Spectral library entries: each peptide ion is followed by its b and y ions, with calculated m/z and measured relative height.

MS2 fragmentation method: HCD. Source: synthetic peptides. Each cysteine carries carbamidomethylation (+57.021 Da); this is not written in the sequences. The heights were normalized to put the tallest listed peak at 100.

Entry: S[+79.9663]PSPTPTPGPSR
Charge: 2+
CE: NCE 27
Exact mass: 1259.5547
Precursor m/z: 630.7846
Peak,m/e,Int.,annotation
1,175.119,2,y1
2,265.058,40,b2
3,352.090,27,b3
4,356.193,13,y7++
5,359.204,3,y3
6,406.717,2,y8++
7,416.225,1,y4
8,455.243,35,y9++
9,498.759,19,y10++
10,513.278,45,y5
11,547.285,4,y11++
12,550.191,10,b5
13,614.326,5,y6
14,711.378,74,y7
15,748.291,4,b7
16,812.426,10,y8
17,909.479,100,y9
18,996.511,6,y10

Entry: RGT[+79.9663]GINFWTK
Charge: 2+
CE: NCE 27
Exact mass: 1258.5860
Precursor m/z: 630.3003
Peak,m/e,Int.,annotation
1,147.113,5,y1
2,214.130,2,b2
3,248.160,7,y2
4,395.144,3,b3
5,434.240,3,y3
6,565.249,1,b5
7,581.308,100,y4
8,679.292,3,b6
9,826.361,5,b7
10,865.457,7,y7
11,1012.440,4,b8

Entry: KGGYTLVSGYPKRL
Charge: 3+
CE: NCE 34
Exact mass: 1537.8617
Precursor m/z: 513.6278
Peak,m/e,Int.,annotation
1,136.074,82,imm. Y
2,186.124,2,b2
3,243.145,1,b3
4,257.179,39,y4++
5,288.203,5,y2
6,310.674,2,b6++
7,338.711,7,y5++
8,360.208,2,b7++
9,367.221,7,y6++
10,403.724,4,b8++
11,406.208,6,b4
12,410.737,24,y7++
13,416.298,10,y3
14,460.272,8,y8++
15,507.256,25,b5
16,513.351,100,y4
17,516.814,3,y9++
18,567.338,3,y10++
19,620.340,54,b6
20,676.414,9,y5
21,705.891,7,y13++
22,719.409,9,b7
23,733.436,28,y6
24,806.441,3,b8
25,820.468,68,y7
26,863.462,9,b9
27,919.536,17,y8
28,1032.620,4,y9
29,1133.668,1,y10